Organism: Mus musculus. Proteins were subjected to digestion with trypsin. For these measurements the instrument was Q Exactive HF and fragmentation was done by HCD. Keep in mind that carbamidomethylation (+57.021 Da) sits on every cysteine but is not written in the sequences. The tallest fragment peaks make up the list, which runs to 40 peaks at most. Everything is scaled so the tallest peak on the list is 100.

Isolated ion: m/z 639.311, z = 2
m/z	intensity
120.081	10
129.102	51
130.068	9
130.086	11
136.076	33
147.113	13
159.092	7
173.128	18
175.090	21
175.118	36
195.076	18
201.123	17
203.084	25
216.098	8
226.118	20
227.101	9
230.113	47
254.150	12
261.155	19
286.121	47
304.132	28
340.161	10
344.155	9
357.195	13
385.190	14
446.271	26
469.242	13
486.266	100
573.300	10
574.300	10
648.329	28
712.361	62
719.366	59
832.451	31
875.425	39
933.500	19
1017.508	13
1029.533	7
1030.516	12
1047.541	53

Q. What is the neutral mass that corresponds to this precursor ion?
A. From (m/z − 1.00728) × 2 we get 1276.607 Da.

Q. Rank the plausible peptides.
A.
#1 MATVYPEPQNK - 0.99

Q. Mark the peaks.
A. 129.102 -> y1-H2O+; 130.086 -> y1-NH3+; 136.076 -> imm(Y); 147.113 -> y1+; 173.128 -> int(TV-CO); 175.090 -> a2+; 201.123 -> int(TV); 203.084 -> b2+; 226.118 -> int(PQ); 227.101 -> int(PE); 261.155 -> y2+; 286.121 -> b3-H2O+; 304.132 -> b3+; 340.161 -> int(PQN); 385.190 -> b4-H2O+; 469.242 -> y4-NH3+; 486.266 -> y4+; 712.361 -> y6+; 875.425 -> y7+
Another precursor seems to contribute: TQNTLASDSLAR, charge 2, m/z 638.83; its peaks: 175.118 -> y1+; 230.113 -> b2+; 344.155 -> b3+; 446.271 -> y4+; 648.329 -> y6+; 719.366 -> y7+; 832.451 -> y8+; 933.500 -> y9+; 1047.541 -> y10+